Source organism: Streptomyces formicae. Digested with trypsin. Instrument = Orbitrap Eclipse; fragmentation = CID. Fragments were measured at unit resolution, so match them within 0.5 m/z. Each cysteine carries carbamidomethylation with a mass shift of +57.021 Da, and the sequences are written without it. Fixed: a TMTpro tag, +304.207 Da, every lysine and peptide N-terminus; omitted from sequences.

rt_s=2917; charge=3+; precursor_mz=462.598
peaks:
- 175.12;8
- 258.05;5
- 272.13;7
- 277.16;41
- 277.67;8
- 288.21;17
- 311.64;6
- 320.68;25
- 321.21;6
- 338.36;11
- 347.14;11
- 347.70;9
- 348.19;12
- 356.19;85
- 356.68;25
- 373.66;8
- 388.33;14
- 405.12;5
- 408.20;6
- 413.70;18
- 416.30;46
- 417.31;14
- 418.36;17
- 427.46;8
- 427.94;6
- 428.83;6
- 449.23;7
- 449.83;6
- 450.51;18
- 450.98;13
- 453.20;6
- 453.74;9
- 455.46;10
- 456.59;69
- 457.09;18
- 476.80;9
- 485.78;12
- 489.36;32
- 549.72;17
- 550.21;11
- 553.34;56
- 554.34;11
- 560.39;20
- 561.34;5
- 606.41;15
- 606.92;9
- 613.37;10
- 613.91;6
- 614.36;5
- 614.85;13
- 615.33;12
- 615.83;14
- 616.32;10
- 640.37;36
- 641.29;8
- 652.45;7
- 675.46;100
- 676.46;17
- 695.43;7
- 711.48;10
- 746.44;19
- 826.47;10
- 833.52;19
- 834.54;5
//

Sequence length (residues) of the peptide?
It has 10 residues.

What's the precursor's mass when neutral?
The m/z less the proton mass (1.00728), all multiplied by 3, is 1384.772 Da.

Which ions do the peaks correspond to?
675.46 b4 | 356.19 y6(2+) | 456.59 p-H2O(3+) | 553.34 y4 | 416.30 y3 | 277.16 y4(2+) | 640.37 y5 | 489.36 b2 | 320.68 y5(2+) | 560.39 b3 | 746.44 b5 | 833.52 b6 | 413.70 y7(2+) | 549.72 b8(2+) | 288.21 y2 | 418.36 b1 | 676.46 b4 isotope | 606.41 b9(2+) | 485.78 b7(2+) | 554.34 y4 isotope | 711.48 y6 | 826.47 y7 | 175.12 y1 | 373.66 b5(2+) | 641.29 y5 isotope | 449.23 y8(2+) | 561.34 b3 isotope | 834.54 b6 isotope

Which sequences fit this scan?
LAADASHQLR
Confidence: very strong

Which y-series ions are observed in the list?
y1, y2, y3, y4, y5, y6, y7 and y8.

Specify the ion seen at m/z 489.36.
Ion b2 is the peak at m/z 489.36: the first 2 residues (LA), charge 1+.

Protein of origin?
histidine kinase (J4032_32335, A0ABY3WW69), residues 206 to 215 (not unique: other genes encoding it, 1).

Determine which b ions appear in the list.
b1, b2, b3, b4, b5, b6, b7, b8 and b9.